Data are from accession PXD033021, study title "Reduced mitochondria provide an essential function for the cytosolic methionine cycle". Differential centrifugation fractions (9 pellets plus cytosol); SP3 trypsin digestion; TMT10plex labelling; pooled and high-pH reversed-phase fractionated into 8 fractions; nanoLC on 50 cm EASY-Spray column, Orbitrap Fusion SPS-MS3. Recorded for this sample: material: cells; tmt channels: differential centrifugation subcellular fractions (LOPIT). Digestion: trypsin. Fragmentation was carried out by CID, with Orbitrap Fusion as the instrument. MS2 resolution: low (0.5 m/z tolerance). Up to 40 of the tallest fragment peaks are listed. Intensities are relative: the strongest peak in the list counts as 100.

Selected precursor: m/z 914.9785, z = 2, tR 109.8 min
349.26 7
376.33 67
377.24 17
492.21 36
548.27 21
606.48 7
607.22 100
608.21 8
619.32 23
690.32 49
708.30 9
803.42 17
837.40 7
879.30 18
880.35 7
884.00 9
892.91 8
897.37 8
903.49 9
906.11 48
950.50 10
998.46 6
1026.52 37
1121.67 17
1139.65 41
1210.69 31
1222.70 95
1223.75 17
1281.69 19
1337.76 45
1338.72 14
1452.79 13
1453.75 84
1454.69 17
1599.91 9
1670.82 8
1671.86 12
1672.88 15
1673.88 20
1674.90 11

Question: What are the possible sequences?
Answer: [+229.1629]-FDDTGNFIAAGDK[+229.1629], probability 99%

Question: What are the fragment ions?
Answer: 349.26 a1 | 376.33 y1 | 377.24 b1 | 492.21 b2 | 548.27 y3 | 607.22 b3 | 608.21 b3 M+1 | 619.32 y4 | 690.32 y5 or b4-H2O | 708.30 b4 | 803.42 y6 | 906.11 parent-H2O²⁺ | 950.50 y7 | 998.46 a7 | 1026.52 b7 | 1121.67 y9 | 1139.65 b8 | 1210.69 b9 | 1222.70 y10 | 1223.75 y10 M+1 | 1281.69 b10 | 1337.76 y11 | 1338.72 b11 | 1452.79 y12 | 1453.75 b12 | 1454.69 b12 M+1

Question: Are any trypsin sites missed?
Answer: None.

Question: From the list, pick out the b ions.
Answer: b1, b2, b3, b4, b7, b8, b9, b10, b11 and b12.